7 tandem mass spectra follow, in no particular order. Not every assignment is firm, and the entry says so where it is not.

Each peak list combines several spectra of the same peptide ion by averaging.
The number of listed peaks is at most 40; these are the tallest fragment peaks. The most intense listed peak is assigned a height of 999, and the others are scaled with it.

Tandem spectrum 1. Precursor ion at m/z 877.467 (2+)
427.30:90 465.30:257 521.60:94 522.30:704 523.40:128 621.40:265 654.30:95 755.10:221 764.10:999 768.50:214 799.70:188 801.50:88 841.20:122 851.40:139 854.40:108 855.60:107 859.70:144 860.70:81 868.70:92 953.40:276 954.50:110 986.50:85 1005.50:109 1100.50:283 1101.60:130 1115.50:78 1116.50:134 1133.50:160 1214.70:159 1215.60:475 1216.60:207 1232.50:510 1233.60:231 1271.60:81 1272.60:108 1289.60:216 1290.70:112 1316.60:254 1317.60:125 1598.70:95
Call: VGAPLTDFANFVGPVIH (prob. 99%)
Fragment matches:
764.10 → y14 2+
522.30 → y5
1232.50 → b12
1215.60 → y11
1100.50 → y10
953.40 → y9
621.40 → y6
465.30 → y4
1316.60 → y12
1233.60 → b12 M+1
1289.60 → b13
768.50 → y7
1216.60 → y11 M+1
1133.50 → b11
1116.50 → b11-NH3
1101.60 → y10 M+1
523.40 → y5 M+1
1317.60 → y12 M+1
1290.70 → b13 M+1
954.50 → y9 M+1
854.40 → b9-H2O
1272.60 → b13-NH3
654.30 → b7
1598.70 → b16
868.70 → p-H2O 2+
801.50 → b8
986.50 → b10
1271.60 → b13-H2O
1115.50 → b11-H2O

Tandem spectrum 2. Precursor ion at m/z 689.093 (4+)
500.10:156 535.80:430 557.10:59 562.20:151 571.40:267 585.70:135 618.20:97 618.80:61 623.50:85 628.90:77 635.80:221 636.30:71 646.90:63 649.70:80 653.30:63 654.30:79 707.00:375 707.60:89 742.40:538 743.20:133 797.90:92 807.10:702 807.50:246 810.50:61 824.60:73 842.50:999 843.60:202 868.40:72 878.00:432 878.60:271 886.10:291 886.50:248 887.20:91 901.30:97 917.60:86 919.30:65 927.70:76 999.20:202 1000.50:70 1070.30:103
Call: VDVDQLSEIAAEAGVHAM[Oxidation]PSFFLYK (prob. 90%)
Fragment matches:
842.50 → y15 2+
807.10 → y14 2+
742.40 → y13 2+
878.00 → y16 2+
535.80 → b10 2+
707.00 → y12 2+
886.10 → b8
635.80 → b12 2+
999.20 → b9 or y18 2+
585.70 → y16 3+
1070.30 → b10
901.30 → y7
797.90 → y14-H2O 2+
623.50 → y17 3+
628.90 → y10 2+
557.10 → b5

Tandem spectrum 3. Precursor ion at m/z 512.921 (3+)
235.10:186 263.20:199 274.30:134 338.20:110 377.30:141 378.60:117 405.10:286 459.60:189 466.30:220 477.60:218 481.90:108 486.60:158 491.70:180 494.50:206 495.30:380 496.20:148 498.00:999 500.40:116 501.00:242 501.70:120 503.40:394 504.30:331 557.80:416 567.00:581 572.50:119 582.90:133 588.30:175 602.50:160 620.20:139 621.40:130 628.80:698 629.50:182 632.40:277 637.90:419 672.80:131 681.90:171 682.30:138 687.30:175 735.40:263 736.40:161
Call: YVAAPGGSVM[Oxidation]DQAVR (prob. 99%)
Fragment matches:
567.00 → y11 2+
637.90 → y13 2+
405.10 → b4
632.40 → b13 2+
735.40 → y6
263.20 → b2
235.10 → a2
588.30 → y5
687.30 → y14 2+
681.90 → b14 2+
736.40 → y6 M+1
602.50 → y12 2+
274.30 → y2

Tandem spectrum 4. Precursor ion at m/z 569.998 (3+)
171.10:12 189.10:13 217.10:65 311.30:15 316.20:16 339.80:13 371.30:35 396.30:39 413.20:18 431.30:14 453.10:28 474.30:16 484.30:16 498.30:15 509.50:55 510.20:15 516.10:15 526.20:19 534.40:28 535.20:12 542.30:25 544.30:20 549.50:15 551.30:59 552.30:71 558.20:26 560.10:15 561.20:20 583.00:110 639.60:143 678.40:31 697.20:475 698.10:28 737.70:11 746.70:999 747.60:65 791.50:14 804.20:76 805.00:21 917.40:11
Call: TDVDLFLLIGHIPVR (prob. 80%); or TDVDLFLLLGHIPVR (prob. 15%)
Fragment matches (top candidate):
746.70 → y13 2+
697.20 → y12 2+
639.60 → y11 2+
583.00 → y10 2+
804.20 → y14 2+
217.10 → b2
509.50 → y9 2+
396.30 → y7 2+
371.30 → y3
678.40 → y6
453.10 → y8 2+
544.30 → b5
791.50 → y7

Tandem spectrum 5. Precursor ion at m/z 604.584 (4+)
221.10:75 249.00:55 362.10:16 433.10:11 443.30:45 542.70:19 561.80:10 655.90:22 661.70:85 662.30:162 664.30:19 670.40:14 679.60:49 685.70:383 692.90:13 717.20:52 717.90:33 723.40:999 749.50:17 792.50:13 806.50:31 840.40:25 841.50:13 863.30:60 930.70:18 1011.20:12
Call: TFLAGNEVHAVVHSLGLNIPAQK (prob. 90%)
Fragment matches:
685.70 → y20 3+
661.70 → y19 3+
221.10 → a2
249.00 → b2
443.30 → y4
840.40 → y8
362.10 → b3
841.50 → y8 M+1

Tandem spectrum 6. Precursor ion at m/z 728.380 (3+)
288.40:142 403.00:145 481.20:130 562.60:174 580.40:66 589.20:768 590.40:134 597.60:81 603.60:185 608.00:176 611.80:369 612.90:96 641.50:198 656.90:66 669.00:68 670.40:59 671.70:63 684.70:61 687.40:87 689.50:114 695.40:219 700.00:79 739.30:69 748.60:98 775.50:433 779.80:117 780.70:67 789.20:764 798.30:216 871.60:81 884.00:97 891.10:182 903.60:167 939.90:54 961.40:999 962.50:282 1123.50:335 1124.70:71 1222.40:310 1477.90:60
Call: VPNLLATGADNGVWSVWDLR (prob. 90%)
Fragment matches:
961.40 → y7
589.20 → y4
789.20 → b16-H2O 2+
775.50 → y6
611.80 → b13 2+
1123.50 → b12
1222.40 → b13
962.50 → y7 M+1
798.30 → b16 2+
891.10 → b17 2+
562.60 → b12 2+
403.00 → y3
288.40 → y2
481.20 → y7 2+
779.80 → y14-NH3 2+ or y14-H2O 2+
748.60 → b15 2+
871.60 → y16-H2O 2+
1124.70 → b12 M+1
739.30 → b15-H2O 2+
580.40 → a6
670.40 → y5-H2O

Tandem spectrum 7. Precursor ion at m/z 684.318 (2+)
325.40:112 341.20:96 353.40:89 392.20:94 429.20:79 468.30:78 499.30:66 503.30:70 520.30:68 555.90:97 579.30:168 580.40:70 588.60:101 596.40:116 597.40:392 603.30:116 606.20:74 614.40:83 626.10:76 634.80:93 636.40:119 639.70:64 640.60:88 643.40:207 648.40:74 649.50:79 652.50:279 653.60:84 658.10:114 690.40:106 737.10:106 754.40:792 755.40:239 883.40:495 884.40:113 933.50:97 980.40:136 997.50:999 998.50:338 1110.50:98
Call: VGTINESM[Oxidation]QNMK (prob. 98%)
Fragment matches:
997.50 → y8
754.40 → y6
883.40 → y7
597.40 → y10-H2O 2+ or b6-NH3
998.50 → y8 M+1
755.40 → y6 M+1
980.40 → y8-NH3
596.40 → b6-H2O
884.40 → y7 M+1
1110.50 → y9
555.90 → y9 2+
392.20 → y3
634.80 → y11 2+
614.40 → b6
468.30 → b5-NH3
606.20 → y10 2+
503.30 → y4-NH3
520.30 → y4
499.30 → y8 2+

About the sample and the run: Organism of origin: Schizosaccharomyces pombe. Method used for fragmentation: CID. Fragment masses are of low resolution, good to about 0.5 m/z.